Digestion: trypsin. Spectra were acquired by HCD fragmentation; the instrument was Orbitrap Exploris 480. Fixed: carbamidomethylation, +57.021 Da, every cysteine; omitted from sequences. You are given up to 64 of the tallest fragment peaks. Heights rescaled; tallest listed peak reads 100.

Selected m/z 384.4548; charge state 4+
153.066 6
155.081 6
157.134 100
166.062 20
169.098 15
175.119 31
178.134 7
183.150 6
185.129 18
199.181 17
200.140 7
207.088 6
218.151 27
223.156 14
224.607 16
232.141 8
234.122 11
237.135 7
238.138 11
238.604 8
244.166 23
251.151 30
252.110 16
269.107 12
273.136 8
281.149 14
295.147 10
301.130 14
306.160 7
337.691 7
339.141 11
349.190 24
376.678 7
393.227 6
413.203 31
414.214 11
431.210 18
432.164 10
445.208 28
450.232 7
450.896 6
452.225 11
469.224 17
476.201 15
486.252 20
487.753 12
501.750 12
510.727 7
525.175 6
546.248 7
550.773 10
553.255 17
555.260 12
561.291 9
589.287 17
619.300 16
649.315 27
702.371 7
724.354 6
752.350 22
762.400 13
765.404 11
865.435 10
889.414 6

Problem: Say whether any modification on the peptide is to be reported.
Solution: Negative.

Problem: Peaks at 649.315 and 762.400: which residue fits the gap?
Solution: The distance between the peaks is 113.085, which fits the residue mass of leucine or isoleucine (L/I), 113.084.

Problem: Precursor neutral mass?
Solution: With 1.00728 as the proton mass, (m/z − 1.00728) × 4 = 1533.790 Da.

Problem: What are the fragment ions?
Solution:
218.151	y2 +AK
349.190	y3 +M
486.252	y4 +H
649.315	y5 +Y
762.400	y6 +L
450.232	y7(2+) +H
550.773	y9(2+) +NS
619.300	y10(2+) +H
413.203	y10(3+)
450.896	y11(3+) +L
185.129	b2 +AL
200.140	y2-H2O
469.224	y4-NH3
157.134	a2
339.141	int(HNS)
414.214	int(HLY)
452.225	int(LHNS)
476.201	int(HNSH)

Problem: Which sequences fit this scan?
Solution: ALLHNSHLYHMAK 0.99

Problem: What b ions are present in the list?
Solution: b2.